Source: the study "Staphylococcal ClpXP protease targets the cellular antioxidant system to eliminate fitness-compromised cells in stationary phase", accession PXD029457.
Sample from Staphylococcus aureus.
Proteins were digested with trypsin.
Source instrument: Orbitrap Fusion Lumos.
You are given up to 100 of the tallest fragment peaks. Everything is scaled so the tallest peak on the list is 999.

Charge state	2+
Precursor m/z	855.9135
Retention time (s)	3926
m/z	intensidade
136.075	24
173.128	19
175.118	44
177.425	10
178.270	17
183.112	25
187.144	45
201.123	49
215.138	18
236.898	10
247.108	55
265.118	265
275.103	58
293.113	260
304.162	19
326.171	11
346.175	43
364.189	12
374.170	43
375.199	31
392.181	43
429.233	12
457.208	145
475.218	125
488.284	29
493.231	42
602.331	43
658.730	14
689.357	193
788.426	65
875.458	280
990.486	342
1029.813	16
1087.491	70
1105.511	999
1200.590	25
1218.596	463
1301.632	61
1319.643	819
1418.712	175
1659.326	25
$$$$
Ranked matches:
* EYVTIDDSVSNLAER (firm)
Molecular formula: C72H115N19O29 | Calculated mass: 1709.8108 Da | Backbone bonds with an ion: 13 of 14 | Observed mass: 1709.812 Da | Order not fixed by the main ion series: E1-Y2
Peak annotations: y1 175.118; y2 304.162; y3 375.199; y4 488.284; y5 602.331; y6 689.357; y7 788.426; y8 875.458; y9 990.486; y10 1105.511; y11 1218.596; y12 1319.643; y13 1418.712; b2 293.113; b3 392.181; b4 493.231; y11-H2O 1200.590; y12-H2O 1301.632; b2-H2O 275.103; b3-H2O 374.170; b4-H2O 475.218; a2 265.118; a3 364.189; int VT-CO 173.128; int VT-H2O 183.112; int TI-CO 187.144; int VT 201.123; int TI 215.138; int VTID 429.233; Y immonium 136.075